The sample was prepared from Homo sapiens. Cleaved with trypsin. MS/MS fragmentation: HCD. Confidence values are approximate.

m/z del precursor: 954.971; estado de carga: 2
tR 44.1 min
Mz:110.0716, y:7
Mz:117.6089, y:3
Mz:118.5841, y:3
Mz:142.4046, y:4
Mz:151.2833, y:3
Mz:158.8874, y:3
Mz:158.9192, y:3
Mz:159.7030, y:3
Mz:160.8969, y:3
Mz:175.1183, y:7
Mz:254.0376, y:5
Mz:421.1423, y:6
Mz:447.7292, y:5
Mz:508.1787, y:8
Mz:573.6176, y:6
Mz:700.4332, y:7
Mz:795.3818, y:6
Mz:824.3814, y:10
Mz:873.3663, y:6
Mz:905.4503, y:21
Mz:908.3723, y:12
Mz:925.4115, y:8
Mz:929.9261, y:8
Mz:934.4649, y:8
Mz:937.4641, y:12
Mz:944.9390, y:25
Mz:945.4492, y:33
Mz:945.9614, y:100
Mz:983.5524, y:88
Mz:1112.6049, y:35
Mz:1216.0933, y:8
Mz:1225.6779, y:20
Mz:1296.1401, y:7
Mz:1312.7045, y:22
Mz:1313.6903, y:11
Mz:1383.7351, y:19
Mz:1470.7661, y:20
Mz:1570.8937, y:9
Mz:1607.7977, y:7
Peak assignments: H immonium at 110.07; y1 at 175.12; b4-H2O at 421.14; b5-H2O at 508.18; y6 at 700.43; y17++ at 905.45; b9-H2O at 908.37; p-H2O++ at 945.96; y9 at 983.55; y10 at 1112.60; y11 at 1225.68; y12 at 1312.70; y13 at 1383.74; y14 at 1470.77
Possible peptides:
  [Acetyl]-GSDHSASLEPGELAELVR [99%]
Modifications: acetylation on the N-terminus
Calculated monoisotopic mass: 1907.9225 Da
Cleavages seen: 9 of 17
Neutral mass: 1907.927 Da
Order not fixed by the main ion series: S2-H4, P10-E12, L13-V17